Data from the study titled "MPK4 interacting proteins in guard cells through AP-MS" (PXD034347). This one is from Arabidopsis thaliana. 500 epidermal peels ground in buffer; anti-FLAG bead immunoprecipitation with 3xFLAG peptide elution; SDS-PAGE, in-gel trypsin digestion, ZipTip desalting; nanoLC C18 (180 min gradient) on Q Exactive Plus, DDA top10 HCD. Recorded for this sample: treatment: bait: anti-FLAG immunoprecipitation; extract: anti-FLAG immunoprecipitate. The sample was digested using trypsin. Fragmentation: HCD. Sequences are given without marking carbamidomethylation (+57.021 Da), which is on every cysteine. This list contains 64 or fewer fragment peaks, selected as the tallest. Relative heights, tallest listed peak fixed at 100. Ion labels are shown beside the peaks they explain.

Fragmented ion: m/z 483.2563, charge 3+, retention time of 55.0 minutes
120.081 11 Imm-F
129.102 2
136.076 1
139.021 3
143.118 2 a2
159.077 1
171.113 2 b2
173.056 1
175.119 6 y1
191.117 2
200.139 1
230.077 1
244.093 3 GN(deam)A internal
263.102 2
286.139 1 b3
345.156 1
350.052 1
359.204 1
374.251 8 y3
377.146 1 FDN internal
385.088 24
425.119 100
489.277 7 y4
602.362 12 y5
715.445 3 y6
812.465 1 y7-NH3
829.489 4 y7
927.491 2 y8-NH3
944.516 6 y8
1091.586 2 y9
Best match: IGN(deam)AFDNIIDAKR, probability 98%
Chemical formula: C63H102N18O21 | Calculated mass: 1446.7467 Da | Precursor mass error: +0.3 ppm | Explained intensity: 33% | Backbone bonds with an ion: 10 of 12 | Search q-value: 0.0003 | Order not shown by the fragments: I1-G2, A11-K12